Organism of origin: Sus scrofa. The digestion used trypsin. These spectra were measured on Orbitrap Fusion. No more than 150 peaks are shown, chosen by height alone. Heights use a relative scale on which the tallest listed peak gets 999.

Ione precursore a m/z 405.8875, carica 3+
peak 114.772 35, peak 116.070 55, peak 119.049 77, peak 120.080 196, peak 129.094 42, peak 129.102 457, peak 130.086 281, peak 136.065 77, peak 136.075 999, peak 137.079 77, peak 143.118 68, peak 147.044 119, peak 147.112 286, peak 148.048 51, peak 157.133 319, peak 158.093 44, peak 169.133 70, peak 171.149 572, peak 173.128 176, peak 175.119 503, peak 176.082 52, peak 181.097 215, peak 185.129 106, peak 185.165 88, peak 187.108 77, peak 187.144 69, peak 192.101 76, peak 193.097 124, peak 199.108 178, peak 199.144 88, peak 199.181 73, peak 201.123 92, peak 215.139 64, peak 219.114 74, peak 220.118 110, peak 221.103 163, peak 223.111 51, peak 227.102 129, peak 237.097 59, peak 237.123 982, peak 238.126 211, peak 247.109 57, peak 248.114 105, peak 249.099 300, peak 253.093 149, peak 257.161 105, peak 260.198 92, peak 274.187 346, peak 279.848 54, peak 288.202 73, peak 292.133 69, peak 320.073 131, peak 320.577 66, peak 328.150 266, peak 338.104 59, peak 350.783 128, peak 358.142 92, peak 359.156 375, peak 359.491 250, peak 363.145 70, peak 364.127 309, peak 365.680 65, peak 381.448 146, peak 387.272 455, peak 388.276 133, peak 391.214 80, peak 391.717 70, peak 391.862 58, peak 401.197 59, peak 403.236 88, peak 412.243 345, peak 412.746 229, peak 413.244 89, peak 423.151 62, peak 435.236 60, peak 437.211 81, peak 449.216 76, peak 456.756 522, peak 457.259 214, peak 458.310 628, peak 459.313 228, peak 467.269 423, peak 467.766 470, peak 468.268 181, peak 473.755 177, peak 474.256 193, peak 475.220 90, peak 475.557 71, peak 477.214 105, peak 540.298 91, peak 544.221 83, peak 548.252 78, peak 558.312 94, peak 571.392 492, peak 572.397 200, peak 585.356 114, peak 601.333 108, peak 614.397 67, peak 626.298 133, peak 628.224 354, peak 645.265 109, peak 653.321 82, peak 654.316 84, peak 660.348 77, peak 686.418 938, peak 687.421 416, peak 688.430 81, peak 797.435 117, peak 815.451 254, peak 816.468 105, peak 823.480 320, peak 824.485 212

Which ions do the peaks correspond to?
immonium Y = 136.075, a2+ = 237.123, y6+ = 686.418, y4+ = 458.310, y1+ = 175.119, y5+ = 571.392, y8-H2O++ M+1 = 467.766, y3+ = 387.272, y8-H2O++ = 467.269, y6+ M+1 = 687.421, y2+ = 274.187, y7++ = 412.243, y7+ = 823.480, internal LA-CO = 157.133, y7++ M+1 = 412.746, y4+ M+1 = 459.313, y7+ M+1 = 824.485, a2+ M+1 = 238.126, y5+ M+1 = 572.397, y8-H2O++ M+2 = 468.268, internal HD = 253.093, y3+ M+1 = 388.276, b5+ = 645.265, internal LA = 185.129, y2-NH3+ = 257.161, y7++ M+2 = 413.244, y7-H2O++ = 403.236, y6+ M+2 = 688.430, immonium Y M+1 = 137.079, b2-H2O+ = 247.109, y1-NH3+ = 158.093

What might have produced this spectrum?
1. TYQHDLALVR: confident, 99%

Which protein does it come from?
Coagulation factor XII (F12, O97507), residues 456 to 465 (other genes whose proteins hold it: 2).